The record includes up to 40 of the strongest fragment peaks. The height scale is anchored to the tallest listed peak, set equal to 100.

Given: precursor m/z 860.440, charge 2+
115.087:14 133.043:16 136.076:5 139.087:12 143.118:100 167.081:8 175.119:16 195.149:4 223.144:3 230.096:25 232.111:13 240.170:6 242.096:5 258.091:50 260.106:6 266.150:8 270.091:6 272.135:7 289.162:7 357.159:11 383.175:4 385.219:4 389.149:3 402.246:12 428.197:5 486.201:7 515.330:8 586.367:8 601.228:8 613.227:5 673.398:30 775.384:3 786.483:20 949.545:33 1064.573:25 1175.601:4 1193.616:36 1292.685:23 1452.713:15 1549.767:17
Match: [Carbamidomethyl]-LPC[Carbamidomethyl]VEDYLSAILNR
Match confidence: very likely, 85%
Could also be: anything else (long shot, 15%)
PTMs: carbamidomethylation on the N-terminus and carbamidomethylation on C3; Elemental formula: C75H122N20O24S; Monoisotopic mass: 1718.8662 Da; Backbone bonds with an ion: 13 of 13; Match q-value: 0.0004; Protein match: Albumin (Alb, P02770)
Fragment matches: {"imm. C(cam)": 133.043, "imm. Y": 136.076, "a1": 143.118, "y1": 175.119, "internal PC[Carbamidomethyl]-CO": 230.096, "internal C[Carbamidomethyl]V-CO": 232.111, "a2": 240.170, "internal PC[Carbamidomethyl]": 258.091, "internal C[Carbamidomethyl]V": 260.106, "y2-NH3": 272.135, "y2": 289.162, "internal PC[Carbamidomethyl]V": 357.159, "y3-NH3": 385.219, "internal C[Carbamidomethyl]VE": 389.149, "y3": 402.246, "b3": 428.197, "internal PC[Carbamidomethyl]VE": 486.201, "y4": 515.330, "y5": 586.367, "internal PC[Carbamidomethyl]VED": 601.228, "y6": 673.398, "y13^2+": 775.384, "y7": 786.483, "y8": 949.545, "y9": 1064.573, "y10-H2O": 1175.601, "y10": 1193.616, "y11": 1292.685, "y12": 1452.713, "y13": 1549.767}

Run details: Sample source (organism): Rattus norvegicus. Scent marks, urine or clitoral gland extracts diluted in 25 mM ammonium bicarbonate, in-solution trypsin digestion; nanoLC C18 (50 cm) 3-40% acetonitrile gradient, Q Exactive or Q Exactive HF, DDA top-10 HCD, label-free quantification. Conditions of this sample: method: nanoLC-MS/MS, data-dependent acquisition, label-free. Proteins were proteolysed with trypsin.